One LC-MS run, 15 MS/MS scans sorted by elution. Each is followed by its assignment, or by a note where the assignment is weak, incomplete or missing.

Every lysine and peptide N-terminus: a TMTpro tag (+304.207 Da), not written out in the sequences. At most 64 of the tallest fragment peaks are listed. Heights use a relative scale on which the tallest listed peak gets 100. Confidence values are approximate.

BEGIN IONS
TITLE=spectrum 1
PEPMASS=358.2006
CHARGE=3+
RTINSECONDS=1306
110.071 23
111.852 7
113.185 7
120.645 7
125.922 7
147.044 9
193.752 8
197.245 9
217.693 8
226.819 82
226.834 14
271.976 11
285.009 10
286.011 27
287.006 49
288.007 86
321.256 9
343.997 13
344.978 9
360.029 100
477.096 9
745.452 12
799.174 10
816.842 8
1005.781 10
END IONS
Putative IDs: no peptide assigned
Precursor neutral mass: 1071.580 Da

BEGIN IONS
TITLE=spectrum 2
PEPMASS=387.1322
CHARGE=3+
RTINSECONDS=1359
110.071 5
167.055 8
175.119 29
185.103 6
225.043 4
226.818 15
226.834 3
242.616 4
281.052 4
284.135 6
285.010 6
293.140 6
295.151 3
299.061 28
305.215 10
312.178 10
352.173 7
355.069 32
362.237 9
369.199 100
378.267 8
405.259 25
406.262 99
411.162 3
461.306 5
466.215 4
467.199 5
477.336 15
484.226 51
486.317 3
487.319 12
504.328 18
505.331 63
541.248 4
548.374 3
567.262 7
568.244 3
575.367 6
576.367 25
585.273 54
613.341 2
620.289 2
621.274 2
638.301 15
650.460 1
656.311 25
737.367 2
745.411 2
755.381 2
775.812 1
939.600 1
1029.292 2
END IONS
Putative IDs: unassigned
Precursor neutral mass: 1158.375 Da
A peptide near this m/z would explain some peaks: TVATDGHR, 3+, precursor 387.55. Ions: y1+ 175.119, y2+ 312.178, y3+ 369.199, y4+ 484.226, b2+ 505.331, b3+ 576.367, y5+ 585.273, y6+ 656.311, y7+ 755.381

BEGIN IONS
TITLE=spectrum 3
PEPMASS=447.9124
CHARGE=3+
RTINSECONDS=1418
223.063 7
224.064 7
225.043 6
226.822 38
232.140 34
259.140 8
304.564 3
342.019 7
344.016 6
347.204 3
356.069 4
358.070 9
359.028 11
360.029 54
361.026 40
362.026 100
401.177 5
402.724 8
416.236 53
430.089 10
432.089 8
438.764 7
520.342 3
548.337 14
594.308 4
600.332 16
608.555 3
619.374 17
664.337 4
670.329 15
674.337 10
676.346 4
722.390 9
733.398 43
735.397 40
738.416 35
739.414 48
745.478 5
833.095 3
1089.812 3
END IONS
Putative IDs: no peptide assigned
Precursor neutral mass: 1340.715 Da

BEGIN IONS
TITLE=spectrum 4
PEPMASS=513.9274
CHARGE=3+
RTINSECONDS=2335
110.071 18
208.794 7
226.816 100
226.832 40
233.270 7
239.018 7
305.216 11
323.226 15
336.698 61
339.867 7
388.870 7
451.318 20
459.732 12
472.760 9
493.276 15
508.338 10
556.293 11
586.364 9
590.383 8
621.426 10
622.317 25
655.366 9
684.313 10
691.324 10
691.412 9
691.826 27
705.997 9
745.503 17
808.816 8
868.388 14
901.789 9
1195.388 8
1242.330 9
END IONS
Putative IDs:
  GMEMDVQNRR - likely, 70%
  none of these - unlikely, 30%
Precursor neutral mass: 1538.760 Da
Fragment matches: {"tag ion": 305.216, "y5++": 336.698, "y7++": 459.732, "b2+": 493.276, "y4-NH3+": 556.293, "b3+": 622.317, "y5-NH3+": 655.366, "b5+": 868.388}

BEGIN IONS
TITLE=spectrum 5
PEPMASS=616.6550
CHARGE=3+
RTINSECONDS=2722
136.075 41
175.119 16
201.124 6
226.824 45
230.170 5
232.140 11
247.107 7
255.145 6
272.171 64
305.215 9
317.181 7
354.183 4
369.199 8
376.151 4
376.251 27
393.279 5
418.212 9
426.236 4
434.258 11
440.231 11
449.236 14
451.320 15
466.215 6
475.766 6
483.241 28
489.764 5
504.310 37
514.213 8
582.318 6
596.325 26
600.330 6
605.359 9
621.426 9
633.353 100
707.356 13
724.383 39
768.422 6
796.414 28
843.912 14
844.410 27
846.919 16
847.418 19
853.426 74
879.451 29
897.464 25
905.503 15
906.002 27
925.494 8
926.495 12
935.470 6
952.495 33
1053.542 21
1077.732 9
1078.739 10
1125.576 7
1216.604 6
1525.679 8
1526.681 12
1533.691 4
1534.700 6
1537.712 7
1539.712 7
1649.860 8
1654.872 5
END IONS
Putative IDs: no reliable match
Precursor neutral mass: 1846.943 Da

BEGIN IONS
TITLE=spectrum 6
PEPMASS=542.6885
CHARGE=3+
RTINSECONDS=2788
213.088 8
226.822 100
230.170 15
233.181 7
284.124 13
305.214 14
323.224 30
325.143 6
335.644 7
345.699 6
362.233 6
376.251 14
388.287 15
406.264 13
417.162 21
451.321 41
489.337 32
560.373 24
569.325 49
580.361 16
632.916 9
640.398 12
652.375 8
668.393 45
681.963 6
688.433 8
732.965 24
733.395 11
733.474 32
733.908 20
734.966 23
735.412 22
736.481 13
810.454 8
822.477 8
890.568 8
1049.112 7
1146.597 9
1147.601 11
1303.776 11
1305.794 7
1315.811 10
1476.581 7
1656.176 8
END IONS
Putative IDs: not identified
Precursor neutral mass: 1625.044 Da

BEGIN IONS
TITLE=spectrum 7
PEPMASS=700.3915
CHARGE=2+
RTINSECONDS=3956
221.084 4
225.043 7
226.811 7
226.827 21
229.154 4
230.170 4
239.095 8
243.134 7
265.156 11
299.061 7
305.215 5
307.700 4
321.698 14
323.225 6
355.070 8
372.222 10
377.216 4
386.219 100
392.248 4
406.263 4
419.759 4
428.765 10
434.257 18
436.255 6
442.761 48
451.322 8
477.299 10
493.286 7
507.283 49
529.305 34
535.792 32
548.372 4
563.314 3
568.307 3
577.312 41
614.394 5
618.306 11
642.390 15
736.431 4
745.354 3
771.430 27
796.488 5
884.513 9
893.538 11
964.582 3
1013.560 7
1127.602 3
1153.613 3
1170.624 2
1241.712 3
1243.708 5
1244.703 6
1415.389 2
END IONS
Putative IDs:
  SHIELEGTLP - possible, 50%
  SHIEIEGTLP - possible, 50%
Mass alone cannot separate the I and L versions.
Precursor neutral mass: 1398.768 Da
Fragment matches, taking the likeliest candidate: {"y2+": 229.154, "internal IE": 243.134, "tag ion": 305.215, "b1+": 392.248, "b5++": 442.761, "b6++": 507.283, "b2+": 529.305, "b7++": 535.792, "b8-H2O++": 577.312, "a3+": 614.394, "b3+": 642.390, "b4+": 771.430, "b5+": 884.513, "b6+": 1013.560, "b8-H2O+": 1153.613}

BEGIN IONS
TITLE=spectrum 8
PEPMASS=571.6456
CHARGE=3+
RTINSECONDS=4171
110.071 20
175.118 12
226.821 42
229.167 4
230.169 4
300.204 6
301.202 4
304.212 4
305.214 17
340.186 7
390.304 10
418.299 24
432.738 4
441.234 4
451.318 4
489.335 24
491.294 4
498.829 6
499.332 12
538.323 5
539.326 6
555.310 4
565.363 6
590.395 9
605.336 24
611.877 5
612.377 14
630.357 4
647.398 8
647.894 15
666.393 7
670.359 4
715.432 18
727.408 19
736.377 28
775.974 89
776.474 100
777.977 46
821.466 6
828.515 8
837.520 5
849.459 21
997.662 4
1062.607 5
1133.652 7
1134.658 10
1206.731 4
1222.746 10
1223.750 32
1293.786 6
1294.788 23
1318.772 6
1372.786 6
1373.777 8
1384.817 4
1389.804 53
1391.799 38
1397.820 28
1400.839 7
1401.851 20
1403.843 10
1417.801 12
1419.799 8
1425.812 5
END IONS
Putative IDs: no confident match
Precursor neutral mass: 1711.915 Da

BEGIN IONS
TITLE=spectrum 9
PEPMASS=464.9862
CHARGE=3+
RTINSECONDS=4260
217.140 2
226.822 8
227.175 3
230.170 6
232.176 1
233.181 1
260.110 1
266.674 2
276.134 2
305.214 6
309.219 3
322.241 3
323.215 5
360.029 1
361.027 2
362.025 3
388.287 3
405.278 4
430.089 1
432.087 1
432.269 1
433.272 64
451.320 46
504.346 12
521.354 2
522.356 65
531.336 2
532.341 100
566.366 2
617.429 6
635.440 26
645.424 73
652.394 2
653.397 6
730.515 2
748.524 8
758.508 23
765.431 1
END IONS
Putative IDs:
  QVIILAK - probable, 95%
PTMs: only the fixed ones; Explained intensity: 88%; Precursor neutral mass: 1391.937 Da
Fragment matches: {"internal II": 227.175, "tag ion": 305.214, "a1+": 405.278, "b1+": 433.272, "y1+": 451.320, "a2+": 504.346, "y2+": 522.356, "b2+": 532.341, "a3+": 617.429, "y3+": 635.440, "b3+": 645.424, "y4-H2O+": 730.515, "y4+": 748.524, "b4+": 758.508}

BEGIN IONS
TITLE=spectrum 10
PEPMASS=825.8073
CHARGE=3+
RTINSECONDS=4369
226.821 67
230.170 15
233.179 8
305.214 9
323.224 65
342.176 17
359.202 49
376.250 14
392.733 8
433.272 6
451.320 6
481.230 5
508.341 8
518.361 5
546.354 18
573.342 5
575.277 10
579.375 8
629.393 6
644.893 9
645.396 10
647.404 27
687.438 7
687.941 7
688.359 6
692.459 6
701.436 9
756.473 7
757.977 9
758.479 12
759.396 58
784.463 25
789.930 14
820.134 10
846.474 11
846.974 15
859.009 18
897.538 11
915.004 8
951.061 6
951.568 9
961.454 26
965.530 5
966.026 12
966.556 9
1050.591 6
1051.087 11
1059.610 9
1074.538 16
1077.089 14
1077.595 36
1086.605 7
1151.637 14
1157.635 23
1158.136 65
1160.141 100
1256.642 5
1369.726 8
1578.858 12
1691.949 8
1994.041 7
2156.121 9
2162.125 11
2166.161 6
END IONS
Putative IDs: none found
Precursor neutral mass: 2474.400 Da

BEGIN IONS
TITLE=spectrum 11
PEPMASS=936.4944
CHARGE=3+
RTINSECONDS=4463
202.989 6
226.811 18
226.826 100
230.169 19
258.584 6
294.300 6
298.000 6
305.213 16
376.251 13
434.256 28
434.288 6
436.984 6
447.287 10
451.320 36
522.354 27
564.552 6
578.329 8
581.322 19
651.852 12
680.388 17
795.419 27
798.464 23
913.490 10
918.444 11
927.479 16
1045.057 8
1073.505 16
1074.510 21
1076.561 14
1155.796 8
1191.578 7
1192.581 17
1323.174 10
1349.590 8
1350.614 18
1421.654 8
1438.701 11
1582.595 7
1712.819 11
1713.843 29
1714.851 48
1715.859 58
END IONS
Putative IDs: unassigned
Precursor neutral mass: 2806.461 Da

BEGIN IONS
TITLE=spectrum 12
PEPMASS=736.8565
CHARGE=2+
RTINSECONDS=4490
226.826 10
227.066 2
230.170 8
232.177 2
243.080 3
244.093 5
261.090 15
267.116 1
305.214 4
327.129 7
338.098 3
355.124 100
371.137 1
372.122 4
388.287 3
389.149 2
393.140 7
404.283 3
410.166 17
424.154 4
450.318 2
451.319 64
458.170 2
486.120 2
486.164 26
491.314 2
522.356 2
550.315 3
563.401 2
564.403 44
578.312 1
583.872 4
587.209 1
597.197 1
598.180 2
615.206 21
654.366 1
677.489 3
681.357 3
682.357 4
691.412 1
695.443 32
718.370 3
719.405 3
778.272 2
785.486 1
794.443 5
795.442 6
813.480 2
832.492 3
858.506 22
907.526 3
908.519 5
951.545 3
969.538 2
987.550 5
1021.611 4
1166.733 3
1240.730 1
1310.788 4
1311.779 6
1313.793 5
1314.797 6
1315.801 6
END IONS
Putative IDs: unidentified
Precursor neutral mass: 1471.698 Da
A peptide near this m/z would explain some peaks: GTSMILLK, 2+, precursor 735.96. Ions: y1+ 451.319, b3+ 550.315, y2+ 564.403, y3+ 677.489, b4+ 681.357, b5+ 794.443, b6+ 907.526

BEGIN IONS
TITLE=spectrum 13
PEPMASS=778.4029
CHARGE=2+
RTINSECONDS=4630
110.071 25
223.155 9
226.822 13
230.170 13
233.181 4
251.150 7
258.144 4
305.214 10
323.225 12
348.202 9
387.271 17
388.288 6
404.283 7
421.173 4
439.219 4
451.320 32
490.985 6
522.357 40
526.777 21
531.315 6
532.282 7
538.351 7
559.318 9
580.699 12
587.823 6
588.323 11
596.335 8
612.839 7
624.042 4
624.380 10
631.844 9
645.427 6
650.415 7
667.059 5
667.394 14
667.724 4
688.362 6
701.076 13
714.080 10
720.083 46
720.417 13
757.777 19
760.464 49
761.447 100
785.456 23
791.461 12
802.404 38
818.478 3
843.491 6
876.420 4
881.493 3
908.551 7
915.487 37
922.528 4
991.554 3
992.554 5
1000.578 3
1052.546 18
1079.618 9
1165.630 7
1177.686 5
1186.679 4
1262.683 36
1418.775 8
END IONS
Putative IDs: unknown
Precursor neutral mass: 1554.791 Da

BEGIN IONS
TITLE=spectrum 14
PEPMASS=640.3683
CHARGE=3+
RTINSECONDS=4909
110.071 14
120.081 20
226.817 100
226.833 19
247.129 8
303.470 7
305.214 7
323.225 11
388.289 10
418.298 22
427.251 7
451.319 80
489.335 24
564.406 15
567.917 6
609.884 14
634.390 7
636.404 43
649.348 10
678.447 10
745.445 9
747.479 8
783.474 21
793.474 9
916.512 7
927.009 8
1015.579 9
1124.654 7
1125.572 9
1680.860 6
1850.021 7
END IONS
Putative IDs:
  LAFFNQTDNIK - confident, 99%
PTMs: only the fixed ones; Explained intensity: 47%; Precursor neutral mass: 1918.083 Da
Fragment matches: {"imm F": 120.081, "tag ion": 305.214, "b1+": 418.298, "y1+": 451.319, "b2+": 489.335, "y2+": 564.406, "b3+": 636.404, "y3+": 678.447, "b4+": 783.474, "y4+": 793.474}

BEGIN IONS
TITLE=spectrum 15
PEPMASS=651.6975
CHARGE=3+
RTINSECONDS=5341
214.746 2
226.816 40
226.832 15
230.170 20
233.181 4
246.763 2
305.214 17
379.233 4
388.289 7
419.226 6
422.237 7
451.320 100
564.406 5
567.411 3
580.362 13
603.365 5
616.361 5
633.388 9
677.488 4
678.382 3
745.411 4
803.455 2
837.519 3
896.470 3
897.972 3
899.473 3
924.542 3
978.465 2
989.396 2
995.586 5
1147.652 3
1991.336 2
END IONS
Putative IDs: no reliable match
Precursor neutral mass: 1952.071 Da

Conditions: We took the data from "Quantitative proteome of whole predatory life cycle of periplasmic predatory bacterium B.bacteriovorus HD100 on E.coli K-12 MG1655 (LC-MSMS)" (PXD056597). The sample was obtained from Bdellovibrio bacteriovorus HD100. The peptides come from proteins digested with trypsin. The measurements were made on Orbitrap Fusion Lumos.